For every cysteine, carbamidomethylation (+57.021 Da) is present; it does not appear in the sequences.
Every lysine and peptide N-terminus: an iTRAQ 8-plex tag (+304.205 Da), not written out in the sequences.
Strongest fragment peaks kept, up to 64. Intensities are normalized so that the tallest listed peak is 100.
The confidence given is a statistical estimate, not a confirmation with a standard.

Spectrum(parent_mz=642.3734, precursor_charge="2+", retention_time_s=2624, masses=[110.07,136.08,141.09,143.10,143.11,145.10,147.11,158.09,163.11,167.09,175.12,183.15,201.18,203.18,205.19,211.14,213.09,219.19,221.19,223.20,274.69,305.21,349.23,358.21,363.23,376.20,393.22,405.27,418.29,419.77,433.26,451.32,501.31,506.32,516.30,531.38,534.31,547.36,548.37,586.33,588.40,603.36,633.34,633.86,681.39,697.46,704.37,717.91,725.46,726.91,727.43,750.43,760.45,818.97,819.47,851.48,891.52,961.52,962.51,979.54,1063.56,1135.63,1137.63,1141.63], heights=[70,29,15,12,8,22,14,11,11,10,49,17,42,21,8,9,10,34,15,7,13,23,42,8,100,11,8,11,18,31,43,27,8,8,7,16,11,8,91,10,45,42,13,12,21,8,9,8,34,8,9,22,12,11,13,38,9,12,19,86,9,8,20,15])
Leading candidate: QTFPIFAR [0.99]
PTMs: only the fixed ones
Calculated monoisotopic mass: 1282.7341 Da
Precursor mass error: -1.4 ppm
Share of listed intensity explained: 19%
Cleavages seen: 5 of 7
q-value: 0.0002
Taxon: Penaeus vannamei
Neutral mass: 1282.732 Da
Marked peaks:
| m/z | ion |
|---|---|
| 158.09 | y1-NH3 |
| 175.12 | y1 |
| 358.21 | internal FPI |
| 376.20 | y3-NH3 |
| 393.22 | y3 |
| 405.27 | a1 |
| 516.30 | b2-H2O |
| 534.31 | b2 |
| 586.33 | y5-NH3 |
| 603.36 | y5 |
| 633.86 | precursor-NH3 2+ |
| 681.39 | b3 |
| 750.43 | y6 |
| 851.48 | y7 |
| 891.52 | b5 |

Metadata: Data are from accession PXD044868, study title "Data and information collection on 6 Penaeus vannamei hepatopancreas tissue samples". Sample organism: Penaeus vannamei. Recorded for this sample: material: hepatopancreas; treatment: white spot syndrome virus infection; time: 12 h post infection. Digestion of the proteins employed trypsin. The mass spectrometer was Q Exactive HF.